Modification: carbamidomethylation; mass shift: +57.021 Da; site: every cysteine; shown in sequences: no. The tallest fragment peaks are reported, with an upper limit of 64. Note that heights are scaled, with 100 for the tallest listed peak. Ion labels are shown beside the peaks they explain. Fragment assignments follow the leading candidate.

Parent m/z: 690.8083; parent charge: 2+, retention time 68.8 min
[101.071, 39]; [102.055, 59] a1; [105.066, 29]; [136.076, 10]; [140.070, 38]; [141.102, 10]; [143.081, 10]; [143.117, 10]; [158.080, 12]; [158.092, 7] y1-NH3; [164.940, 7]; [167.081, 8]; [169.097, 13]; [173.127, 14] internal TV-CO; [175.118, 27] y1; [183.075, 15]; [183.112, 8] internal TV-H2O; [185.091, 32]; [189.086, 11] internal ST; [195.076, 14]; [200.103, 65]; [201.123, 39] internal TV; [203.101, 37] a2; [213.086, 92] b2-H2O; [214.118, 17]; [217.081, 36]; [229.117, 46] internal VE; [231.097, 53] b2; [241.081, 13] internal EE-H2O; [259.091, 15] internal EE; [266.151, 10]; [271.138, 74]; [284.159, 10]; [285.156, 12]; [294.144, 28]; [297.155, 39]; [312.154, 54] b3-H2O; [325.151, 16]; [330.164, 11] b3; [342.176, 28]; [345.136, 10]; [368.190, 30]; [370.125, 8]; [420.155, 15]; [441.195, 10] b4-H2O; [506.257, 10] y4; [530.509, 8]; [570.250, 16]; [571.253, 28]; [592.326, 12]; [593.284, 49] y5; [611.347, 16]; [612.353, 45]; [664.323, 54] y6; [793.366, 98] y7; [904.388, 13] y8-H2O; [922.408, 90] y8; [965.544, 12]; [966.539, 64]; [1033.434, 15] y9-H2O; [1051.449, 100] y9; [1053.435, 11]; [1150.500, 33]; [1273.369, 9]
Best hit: ETVEEQ[+0.9840]ASTTER (prob. 99%)
PTMs: deamidation on Q6
Molecular formula: C54H89N15O27
Theoretical neutral mass: 1379.6052 Da
Taxon: Homo sapiens
Order taken from the database: E1-T2, T9-E11

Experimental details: Source organism: Homo sapiens. Recorded for this sample: method: SILAC spike-in standard, Q Exactive LC-MS/MS. Digested with trypsin. The technique used to fragment the peptides was HCD.